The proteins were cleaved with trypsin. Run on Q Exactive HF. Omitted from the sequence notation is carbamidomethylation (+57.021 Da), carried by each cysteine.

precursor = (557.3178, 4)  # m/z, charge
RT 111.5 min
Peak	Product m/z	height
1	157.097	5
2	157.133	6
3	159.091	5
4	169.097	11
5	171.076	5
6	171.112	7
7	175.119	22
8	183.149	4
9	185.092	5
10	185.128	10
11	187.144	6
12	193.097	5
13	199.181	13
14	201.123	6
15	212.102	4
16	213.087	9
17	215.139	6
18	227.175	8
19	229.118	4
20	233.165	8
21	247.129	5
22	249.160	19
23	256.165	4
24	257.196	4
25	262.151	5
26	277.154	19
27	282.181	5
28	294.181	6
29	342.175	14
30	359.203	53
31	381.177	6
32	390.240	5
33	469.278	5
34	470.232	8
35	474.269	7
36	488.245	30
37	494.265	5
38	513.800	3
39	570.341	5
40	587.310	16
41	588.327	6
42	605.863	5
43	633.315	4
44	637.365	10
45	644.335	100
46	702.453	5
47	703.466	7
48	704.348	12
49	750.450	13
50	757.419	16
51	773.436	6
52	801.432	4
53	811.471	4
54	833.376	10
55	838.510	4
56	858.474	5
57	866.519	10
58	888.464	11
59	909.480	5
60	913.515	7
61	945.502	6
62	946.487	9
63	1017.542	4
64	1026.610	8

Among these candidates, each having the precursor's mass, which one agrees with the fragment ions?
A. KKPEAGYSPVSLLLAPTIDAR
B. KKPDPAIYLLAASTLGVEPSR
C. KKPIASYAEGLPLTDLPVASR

B.

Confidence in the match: 99%
Annotation:
157.097 → b4+++
157.133 → int. AI-CO
169.097 → int. PA
171.112 → int. LG
175.119 → y1
185.092 → int. PS
185.128 → int. AI
187.144 → int. TL-CO
199.181 → int. LL-CO
201.123 → int. VE-CO
213.087 → int. PD
215.139 → int. TL
227.175 → int. LL
229.118 → int. VE
249.160 → int. IY-CO
256.165 → int. LAA
257.196 → b2
262.151 → y2
277.154 → int. IY
282.181 → int. PAI
342.175 → y3-NH3
359.203 → y3
381.177 → int. PDPA
390.240 → int. IYL
469.278 → b4
470.232 → y4-H2O
488.245 → y4
513.800 → b9++
570.341 → b10++
587.310 → y5
605.863 → b11++
637.365 → b6
644.335 → y6
750.450 → b7
757.419 → y7
811.471 → b16-H2O++
858.474 → y8
913.515 → b8
945.502 → y9
1026.610 → b9